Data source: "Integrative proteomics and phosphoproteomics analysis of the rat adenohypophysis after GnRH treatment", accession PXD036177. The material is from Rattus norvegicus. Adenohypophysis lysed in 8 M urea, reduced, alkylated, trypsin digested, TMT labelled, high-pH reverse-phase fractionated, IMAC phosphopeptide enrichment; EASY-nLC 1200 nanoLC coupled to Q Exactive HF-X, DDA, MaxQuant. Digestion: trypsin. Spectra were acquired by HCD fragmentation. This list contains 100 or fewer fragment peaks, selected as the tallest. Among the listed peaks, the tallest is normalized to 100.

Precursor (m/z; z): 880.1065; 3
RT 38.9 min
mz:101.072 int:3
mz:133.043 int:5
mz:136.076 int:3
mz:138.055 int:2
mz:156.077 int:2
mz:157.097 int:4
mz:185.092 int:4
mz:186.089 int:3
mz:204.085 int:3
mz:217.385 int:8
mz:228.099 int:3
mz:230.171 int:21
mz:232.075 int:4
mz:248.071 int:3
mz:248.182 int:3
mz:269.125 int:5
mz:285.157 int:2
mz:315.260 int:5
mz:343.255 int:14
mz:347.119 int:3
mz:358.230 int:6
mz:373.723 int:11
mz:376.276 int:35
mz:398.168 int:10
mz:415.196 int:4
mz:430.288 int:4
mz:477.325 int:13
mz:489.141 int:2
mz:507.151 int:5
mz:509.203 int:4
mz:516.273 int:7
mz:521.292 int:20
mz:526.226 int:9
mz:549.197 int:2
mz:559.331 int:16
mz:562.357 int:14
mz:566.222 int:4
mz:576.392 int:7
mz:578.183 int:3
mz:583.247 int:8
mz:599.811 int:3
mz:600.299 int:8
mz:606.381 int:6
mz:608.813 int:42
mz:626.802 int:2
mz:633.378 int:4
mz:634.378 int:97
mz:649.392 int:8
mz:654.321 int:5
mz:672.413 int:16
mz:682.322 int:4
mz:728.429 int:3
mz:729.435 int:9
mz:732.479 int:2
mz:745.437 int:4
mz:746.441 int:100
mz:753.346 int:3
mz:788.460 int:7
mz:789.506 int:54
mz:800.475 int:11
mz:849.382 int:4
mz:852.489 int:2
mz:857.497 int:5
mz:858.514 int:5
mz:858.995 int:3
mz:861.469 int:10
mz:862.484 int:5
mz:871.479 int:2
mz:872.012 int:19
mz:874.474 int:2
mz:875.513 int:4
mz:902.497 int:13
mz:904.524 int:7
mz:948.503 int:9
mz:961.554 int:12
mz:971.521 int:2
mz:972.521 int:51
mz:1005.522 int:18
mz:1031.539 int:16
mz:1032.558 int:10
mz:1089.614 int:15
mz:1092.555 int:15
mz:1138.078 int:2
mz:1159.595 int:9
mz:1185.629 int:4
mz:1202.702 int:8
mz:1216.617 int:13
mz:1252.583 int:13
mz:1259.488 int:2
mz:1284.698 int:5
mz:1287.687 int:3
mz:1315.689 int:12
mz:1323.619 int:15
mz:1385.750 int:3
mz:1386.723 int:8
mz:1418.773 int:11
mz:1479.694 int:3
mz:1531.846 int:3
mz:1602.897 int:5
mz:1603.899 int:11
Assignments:
| m/z | ion |
|---|---|
| 376.28 | y1+ |
| 562.36 | y2+ |
| 649.39 | y3+ |
| 746.44 | y4+ |
| 373.72 | y4++ |
| 861.47 | y5+ |
| 948.50 | y6+ |
| 1005.52 | y7+ |
| 1092.56 | y8+ |
| 1252.58 | y9+ |
| 626.80 | y9++ |
| 1323.62 | y10+ |
| 358.23 | b1+ |
| 521.29 | b2+ |
| 634.38 | b3+ |
| 788.46 | b5+ |
| 902.50 | b6+ |
| 1031.54 | b7+ |
| 1159.60 | b8+ |
| 1216.62 | b9+ |
| 1315.69 | b10+ |
| 1386.72 | b11+ |
| 728.43 | y4-H2O+ |
| 606.38 | a3+ |
| 1287.69 | a10+ |
| 157.10 | int GV |
| 185.09 | int PS |
| 186.09 | int QG |
| 232.08 | int AC(cam) |
| 248.07 | int C(cam)S |
| 269.13 | int PGN |
| 285.16 | int QGV |
| 347.12 | int SGSD |
| 398.17 | int PGNE |
| 526.23 | int PGNEQ |
| 583.25 | int PGNEQG |
| 101.07 | imm Q |
| 133.04 | imm C(cam) |
| 136.08 | imm Y |
| 230.17 | cleaved tag |
What it could be:
  (tmt)-QYLPGNEQGVAC(cam)SGSDPSWK(tmt): 0.99
Chemical formula: C109[13C]8H178N28[15N]2O37S
Backbone bonds with an ion: 18 of 19
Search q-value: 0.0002
Protein: Probable cytosolic iron-sulfur protein assembly protein CIAO1 (Ciao1, Q5M7T1)
Observed mass: 2637.298 Da